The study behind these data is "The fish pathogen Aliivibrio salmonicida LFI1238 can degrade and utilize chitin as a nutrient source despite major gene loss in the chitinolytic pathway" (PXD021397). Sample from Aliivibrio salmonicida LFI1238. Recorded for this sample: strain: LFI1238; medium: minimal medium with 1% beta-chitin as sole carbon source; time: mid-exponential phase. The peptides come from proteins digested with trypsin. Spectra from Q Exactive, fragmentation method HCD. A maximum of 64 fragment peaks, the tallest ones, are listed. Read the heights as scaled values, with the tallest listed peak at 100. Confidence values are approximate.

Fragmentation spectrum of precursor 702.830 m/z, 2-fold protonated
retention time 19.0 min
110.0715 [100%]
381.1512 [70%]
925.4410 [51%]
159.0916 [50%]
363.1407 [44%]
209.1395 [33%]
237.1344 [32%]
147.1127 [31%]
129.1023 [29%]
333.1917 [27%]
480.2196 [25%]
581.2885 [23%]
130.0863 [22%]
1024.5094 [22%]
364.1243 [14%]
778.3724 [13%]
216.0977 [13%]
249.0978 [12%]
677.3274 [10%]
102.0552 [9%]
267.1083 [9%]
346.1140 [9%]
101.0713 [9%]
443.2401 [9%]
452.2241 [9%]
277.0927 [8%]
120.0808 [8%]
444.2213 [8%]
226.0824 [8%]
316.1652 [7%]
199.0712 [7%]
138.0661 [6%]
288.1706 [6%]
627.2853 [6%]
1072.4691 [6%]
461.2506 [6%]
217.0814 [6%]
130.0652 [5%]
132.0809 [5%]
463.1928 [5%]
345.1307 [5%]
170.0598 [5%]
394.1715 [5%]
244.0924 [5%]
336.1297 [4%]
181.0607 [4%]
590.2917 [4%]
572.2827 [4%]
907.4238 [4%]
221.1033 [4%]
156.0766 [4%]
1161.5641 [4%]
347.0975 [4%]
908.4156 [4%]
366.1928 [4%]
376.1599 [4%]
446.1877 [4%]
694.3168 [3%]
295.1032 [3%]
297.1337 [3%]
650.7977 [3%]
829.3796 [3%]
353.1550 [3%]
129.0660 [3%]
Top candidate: NEHVFTSEQWK [99%]
Intensity explained: 89%
Protein match: Exported protein (VSAL_II0968, B6ESN1)
Organism: Aliivibrio salmonicida
Precursor neutral mass: 1403.645 Da
Cleavage: one end was not made by the enzyme
Ions assigned:
101.0713  immonium Q
102.0552  immonium E
110.0715  immonium H
120.0808  immonium F
129.1023  y1-18
130.0863  y1-17
147.1127  y1
159.0916  immonium W
199.0712  internal SE-18
209.1395  internal HV-28
216.0977  a2
217.0814  internal SE
226.0824  b2-18
237.1344  internal HV
244.0924  b2
249.0978  internal EH-18
267.1083  internal EH
316.1652  y2-17
333.1917  y2
353.1550  a3
363.1407  b3-18
364.1243  b3-17
381.1512  b3
443.2401  y3-18
444.2213  y3-17
446.1877  internal TSEQ
452.2241  a4
461.2506  y3
463.1928  b4-17
480.2196  b4
572.2827  y4-18
581.2885  y9^2
590.2917  y4
627.2853  b5
677.3274  y5
694.3168  precursor-17^2
778.3724  y6
907.4238  y7-18
908.4156  y7-17
925.4410  y7
1024.5094  y8
1072.4691  b9
1161.5641  y9